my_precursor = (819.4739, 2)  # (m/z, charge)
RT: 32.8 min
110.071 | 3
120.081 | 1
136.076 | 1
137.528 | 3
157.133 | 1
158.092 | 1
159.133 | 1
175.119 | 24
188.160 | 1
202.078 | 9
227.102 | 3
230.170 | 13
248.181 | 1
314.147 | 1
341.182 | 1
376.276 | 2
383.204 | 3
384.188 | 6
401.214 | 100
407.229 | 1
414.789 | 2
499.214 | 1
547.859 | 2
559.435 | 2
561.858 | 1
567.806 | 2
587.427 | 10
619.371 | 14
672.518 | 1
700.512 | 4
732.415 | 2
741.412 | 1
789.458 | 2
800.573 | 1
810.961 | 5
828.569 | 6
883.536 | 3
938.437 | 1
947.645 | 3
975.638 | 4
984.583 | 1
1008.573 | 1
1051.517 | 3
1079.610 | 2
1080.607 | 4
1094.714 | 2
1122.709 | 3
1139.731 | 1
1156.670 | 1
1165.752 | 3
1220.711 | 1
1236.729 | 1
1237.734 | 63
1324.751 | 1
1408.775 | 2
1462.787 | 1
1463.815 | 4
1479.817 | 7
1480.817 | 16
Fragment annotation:
- 120.081: F immonium
- 158.092: y1-NH3
- 175.119: y1
- 227.102: int. PE
- 230.170: whole tag
- 383.204: y3-H2O
- 384.188: y3-NH3
- 401.214: y3
- 499.214: y4-NH3
- 559.435: a1
- 561.858: b5²⁺
- 587.427: b1
- 619.371: b6²⁺
- 672.518: a2
- 700.512: b2
- 732.415: b8²⁺
- 800.573: a3
- 810.961: precursor-NH3²⁺
- 828.569: b3
- 938.437: y7
- 947.645: a4
- 975.638: b4
- 1051.517: y8
- 1094.714: a5
- 1122.709: b5
- 1220.711: b6-NH3
- 1237.734: b6
Match: (+229.16)-K(+229.16)LQFFDPER, almost certain
Formula: C71[13C]8H122N16[15N]2O19 | Theoretical neutral mass: 1636.9343 Da | Error: -0.6 ppm | Share of listed intensity explained: 77% | Bonds covered: 7 of 8 | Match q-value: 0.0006

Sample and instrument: Origin (species): Chryseobacterium sp. P567. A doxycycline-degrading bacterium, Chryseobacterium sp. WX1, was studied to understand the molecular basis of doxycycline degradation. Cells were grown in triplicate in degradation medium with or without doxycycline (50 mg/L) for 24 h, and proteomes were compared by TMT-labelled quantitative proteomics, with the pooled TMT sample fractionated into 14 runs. Recorded for this sample: strain: WX1; material: cells; time: 24 h; medium: doxycycline degradation medium. The peptides come from proteins digested with trypsin. Tandem mass spectra were obtained on Orbitrap Exploris 480 by means of HCD fragmentation.